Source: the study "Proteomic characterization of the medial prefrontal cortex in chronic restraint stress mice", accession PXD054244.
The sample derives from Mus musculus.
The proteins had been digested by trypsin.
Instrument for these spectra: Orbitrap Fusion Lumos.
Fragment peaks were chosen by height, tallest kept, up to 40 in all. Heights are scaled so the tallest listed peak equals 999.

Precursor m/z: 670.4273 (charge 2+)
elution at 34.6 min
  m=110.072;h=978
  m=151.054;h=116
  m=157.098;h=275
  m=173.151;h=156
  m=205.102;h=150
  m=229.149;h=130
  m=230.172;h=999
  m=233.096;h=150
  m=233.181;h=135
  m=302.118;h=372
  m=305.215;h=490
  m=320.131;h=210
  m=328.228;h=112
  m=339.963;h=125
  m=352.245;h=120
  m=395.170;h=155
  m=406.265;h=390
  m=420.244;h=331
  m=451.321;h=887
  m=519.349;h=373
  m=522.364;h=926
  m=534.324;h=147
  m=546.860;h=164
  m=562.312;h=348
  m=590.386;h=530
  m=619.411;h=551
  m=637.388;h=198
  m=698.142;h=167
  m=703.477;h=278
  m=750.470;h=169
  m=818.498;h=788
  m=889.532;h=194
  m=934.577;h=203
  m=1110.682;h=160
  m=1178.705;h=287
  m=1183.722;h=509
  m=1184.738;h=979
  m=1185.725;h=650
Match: [+304.2071]-TLALDAK[+304.2071] (99%)
Modifications: a TMTpro tag on the N-terminus and a TMTpro tag on K7 | Chemical formula: C48[13C]14H108N10[15N]4O17 | Monoisotopic mass: 1338.8368 Da | Bonds covered: 6 of 6 | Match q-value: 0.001 | Organism: Mus musculus | Stretches of unproven order: none
Labelled peaks:
305.22 → cleaved tag
406.27 → b1
451.32 → y1
519.35 → b2
522.36 → y2
590.39 → b3
637.39 → y3
703.48 → b4
750.47 → y4
818.50 → b5
889.53 → b6